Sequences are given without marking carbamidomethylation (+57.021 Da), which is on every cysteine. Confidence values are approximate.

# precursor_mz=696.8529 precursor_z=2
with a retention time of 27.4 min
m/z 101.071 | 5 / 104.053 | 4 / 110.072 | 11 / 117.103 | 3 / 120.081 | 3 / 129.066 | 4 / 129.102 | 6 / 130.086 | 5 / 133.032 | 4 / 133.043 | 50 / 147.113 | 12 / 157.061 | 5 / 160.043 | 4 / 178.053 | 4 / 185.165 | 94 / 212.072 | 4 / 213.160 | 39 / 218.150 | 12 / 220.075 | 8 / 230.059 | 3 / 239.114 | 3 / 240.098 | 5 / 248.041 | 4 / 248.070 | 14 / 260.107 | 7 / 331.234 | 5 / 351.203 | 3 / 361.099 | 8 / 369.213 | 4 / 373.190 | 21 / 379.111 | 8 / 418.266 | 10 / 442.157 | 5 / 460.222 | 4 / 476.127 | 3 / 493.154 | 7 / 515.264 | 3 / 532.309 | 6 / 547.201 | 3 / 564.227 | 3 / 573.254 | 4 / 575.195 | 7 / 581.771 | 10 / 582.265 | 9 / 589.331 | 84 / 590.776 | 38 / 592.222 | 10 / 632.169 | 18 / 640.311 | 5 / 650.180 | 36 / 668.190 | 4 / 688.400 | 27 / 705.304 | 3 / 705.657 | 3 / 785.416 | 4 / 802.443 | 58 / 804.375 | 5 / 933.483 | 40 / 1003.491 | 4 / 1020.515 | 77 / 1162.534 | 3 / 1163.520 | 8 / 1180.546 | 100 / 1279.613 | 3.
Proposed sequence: LVCSMNVGNSLAK 99%
Modifications: only the fixed ones | Formula: C57H101N17O19S2 | Protein match: Zinc finger protein 548 (ZNF548, Q8NEK5) | Residues: 504-516 | Protein's organism: Homo sapiens
Annotation:
104.053	immonium M
129.102	y1-H2O
130.086	y1-NH3
133.043	immonium C(cam)
147.113	y1
185.165	a2
213.160	b2
218.150	y2
220.075	int CS-CO
230.059	int CS-H2O
248.070	int CS
260.107	int VC
331.234	y3
361.099	int CSM-H2O
373.190	b3
379.111	int CSM
418.266	y4
460.222	b4
493.154	int CSMN
532.309	y5
573.254	b5-H2O
581.771	y11-H2O++
582.265	y11-NH3++
589.331	y6
590.776	y11++
640.311	y12++
688.400	y7
705.304	b6
785.416	y8-NH3
802.443	y8
804.375	b7
933.483	y9
1003.491	y10-NH3
1020.515	y10
1162.534	y11-H2O
1163.520	y11-NH3
1180.546	y11
1279.613	y12

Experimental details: Sample species: Homo sapiens. The sample: strain: U2OS; material: cells; method: Q Exactive HF; fraction: F5. Enzyme used for proteolysis: trypsin. For these spectra the fragmentation method was HCD.